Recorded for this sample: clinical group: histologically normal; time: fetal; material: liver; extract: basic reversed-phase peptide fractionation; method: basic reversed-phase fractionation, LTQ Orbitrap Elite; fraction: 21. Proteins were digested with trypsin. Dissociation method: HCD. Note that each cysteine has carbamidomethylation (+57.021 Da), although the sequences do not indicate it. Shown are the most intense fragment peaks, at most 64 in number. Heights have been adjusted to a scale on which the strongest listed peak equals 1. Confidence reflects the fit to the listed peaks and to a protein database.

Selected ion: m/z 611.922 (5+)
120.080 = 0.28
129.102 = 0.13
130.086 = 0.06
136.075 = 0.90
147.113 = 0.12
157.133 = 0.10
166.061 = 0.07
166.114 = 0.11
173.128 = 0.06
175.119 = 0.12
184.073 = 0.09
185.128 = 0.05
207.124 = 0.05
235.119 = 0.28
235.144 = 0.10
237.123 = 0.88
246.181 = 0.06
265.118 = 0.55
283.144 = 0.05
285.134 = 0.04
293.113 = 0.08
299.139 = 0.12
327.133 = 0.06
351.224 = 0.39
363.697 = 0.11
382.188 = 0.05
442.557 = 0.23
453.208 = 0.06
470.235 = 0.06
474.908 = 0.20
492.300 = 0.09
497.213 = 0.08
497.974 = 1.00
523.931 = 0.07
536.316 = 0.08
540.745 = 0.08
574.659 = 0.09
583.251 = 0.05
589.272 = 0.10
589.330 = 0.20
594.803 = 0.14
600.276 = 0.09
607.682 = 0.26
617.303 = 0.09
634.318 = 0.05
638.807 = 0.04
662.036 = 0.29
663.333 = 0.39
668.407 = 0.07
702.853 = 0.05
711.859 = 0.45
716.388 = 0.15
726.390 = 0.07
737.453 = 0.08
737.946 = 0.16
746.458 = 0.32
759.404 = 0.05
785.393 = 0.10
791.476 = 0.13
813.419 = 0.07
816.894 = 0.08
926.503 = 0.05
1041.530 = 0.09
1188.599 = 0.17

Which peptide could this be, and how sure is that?
ALGNNFYEYYVDDPPRIVLDKLERR (near certain)

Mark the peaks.
497.974 = y12^3; 136.075 = immonium Y; 265.118 = internal-YE-CO; 351.224 = y5^2; 746.458 = y12^2; 662.036 = y16^3; 120.080 = immonium F; 607.682 = y15^3; 737.946 = y12-NH3^2; 716.388 = y17^3; 175.119 = y1; 299.139 = internal-YY-CO; 166.114 = y2^2; 157.133 = a2; 574.659 = y14^3; 617.303 = b6; 600.276 = b6-NH3; 293.113 = internal-YE; 536.316 = y13^3; 737.453 = y12-H2O^2; 470.235 = b5; 453.208 = b5-NH3; 327.133 = internal-YY; 759.404 = y18^3; 185.128 = b2